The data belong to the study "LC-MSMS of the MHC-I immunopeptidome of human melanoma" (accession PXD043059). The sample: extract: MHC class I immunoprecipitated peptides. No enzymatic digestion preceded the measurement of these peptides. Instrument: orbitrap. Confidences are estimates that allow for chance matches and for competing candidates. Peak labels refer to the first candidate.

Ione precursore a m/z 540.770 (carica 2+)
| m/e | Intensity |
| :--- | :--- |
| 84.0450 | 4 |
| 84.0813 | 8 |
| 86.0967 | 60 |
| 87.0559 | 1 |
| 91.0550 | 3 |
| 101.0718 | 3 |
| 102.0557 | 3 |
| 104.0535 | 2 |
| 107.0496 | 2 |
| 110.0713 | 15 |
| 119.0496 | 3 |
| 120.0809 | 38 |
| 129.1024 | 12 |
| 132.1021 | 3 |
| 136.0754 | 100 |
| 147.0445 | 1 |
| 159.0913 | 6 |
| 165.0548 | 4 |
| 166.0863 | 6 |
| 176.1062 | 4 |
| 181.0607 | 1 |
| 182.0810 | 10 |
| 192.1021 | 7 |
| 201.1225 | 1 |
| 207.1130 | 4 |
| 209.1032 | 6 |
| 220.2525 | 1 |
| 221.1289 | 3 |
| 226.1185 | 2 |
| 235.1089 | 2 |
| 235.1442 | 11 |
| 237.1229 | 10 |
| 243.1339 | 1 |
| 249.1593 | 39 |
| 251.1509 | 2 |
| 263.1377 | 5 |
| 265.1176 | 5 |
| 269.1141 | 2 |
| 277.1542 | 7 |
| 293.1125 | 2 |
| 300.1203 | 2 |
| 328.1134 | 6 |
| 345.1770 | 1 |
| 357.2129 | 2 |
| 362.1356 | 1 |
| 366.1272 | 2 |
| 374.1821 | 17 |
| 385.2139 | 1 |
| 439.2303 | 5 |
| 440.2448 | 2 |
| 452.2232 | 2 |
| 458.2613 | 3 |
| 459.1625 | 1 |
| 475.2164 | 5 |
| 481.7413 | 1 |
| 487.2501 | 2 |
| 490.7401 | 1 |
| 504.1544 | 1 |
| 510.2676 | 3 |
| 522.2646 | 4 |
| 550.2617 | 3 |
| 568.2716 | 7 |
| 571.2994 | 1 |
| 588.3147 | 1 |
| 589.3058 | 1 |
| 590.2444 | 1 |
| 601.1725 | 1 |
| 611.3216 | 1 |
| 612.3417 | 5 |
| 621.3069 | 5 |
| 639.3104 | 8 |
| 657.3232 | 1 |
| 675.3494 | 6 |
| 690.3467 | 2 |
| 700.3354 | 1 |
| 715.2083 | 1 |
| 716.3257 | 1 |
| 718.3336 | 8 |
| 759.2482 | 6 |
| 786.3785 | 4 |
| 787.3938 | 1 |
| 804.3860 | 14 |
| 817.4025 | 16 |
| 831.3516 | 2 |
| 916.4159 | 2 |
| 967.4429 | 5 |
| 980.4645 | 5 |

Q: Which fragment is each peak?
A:
ion	m/z
y1	166.0863
y2	237.1229
y3	374.1821
y5	588.3147
y6	675.3494
y7	804.3860
y8	967.4429
b2	277.1542
y7-H2O	786.3785
b4-H2O	475.2164
a2	249.1593
internal-HA	209.1032
internal-LH	251.1509
internal-YE-CO	265.1176
internal-YE	293.1125
internal-STLH	439.2303
immonium E-H2O	84.0450
immonium L/I	86.0967
immonium E	102.0557
immonium H	110.0713
immonium F	120.0809
immonium Y	136.0754

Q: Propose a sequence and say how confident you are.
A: LYESTLHAF, confident

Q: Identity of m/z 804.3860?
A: m/z: 804.3860 | Ion: y7 | Description: the last 7 residues (ESTLHAF), charge 1+

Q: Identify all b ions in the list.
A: b2.

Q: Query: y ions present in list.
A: y1, y2, y3, y5, y6, y7 and y8.

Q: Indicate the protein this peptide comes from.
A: Protein GREB1 (GREB1, Q4ZG55), residues 1484 to 1492.